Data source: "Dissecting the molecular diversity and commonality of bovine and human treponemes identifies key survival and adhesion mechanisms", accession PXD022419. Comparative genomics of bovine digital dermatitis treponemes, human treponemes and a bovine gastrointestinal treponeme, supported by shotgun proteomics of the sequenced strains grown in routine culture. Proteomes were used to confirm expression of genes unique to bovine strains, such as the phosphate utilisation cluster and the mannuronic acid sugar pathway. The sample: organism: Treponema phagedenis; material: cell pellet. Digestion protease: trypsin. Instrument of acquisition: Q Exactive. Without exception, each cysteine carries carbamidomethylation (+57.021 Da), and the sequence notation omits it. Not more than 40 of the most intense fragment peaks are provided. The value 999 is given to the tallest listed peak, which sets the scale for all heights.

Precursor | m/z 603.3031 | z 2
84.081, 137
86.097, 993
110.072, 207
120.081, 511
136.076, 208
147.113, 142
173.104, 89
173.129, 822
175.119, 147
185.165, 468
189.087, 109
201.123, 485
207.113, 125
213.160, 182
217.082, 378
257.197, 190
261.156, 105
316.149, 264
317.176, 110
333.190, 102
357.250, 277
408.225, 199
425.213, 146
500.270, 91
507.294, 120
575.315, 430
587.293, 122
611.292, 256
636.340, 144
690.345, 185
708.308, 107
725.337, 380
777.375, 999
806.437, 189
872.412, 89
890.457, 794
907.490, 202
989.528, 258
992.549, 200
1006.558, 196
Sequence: TDVLSDLETGR - confident, 99%
Share of listed intensity explained: 59%; Bonds covered: 7 of 10; Precursor neutral mass: 1204.592 Da; Order not fixed by the main ion series: T1-D2, L7-E8, T9-G10
Annotation:
84.081, 137 unknown
86.097, 993 immonium L/I
110.072, 207 unknown
120.081, 511 unknown
136.076, 208 unknown
147.113, 142 unknown
173.104, 89 unknown
173.129, 822 int LS-CO
175.119, 147 y1
185.165, 468 int VL-CO
189.087, 109 a2
201.123, 485 int LS
207.113, 125 unknown
213.160, 182 int VL
217.082, 378 b2
257.197, 190 unknown
261.156, 105 unknown
316.149, 264 b3
317.176, 110 unknown
333.190, 102 y3
357.250, 277 unknown
408.225, 199 unknown
425.213, 146 unknown
500.270, 91 unknown
507.294, 120 unknown
575.315, 430 y5
587.293, 122 unknown
611.292, 256 unknown
636.340, 144 unknown
690.345, 185 y6
708.308, 107 unknown
725.337, 380 unknown
777.375, 999 y7
806.437, 189 unknown
872.412, 89 unknown
890.457, 794 y8
907.490, 202 unknown
989.528, 258 y9
992.549, 200 unknown
1006.558, 196 unknown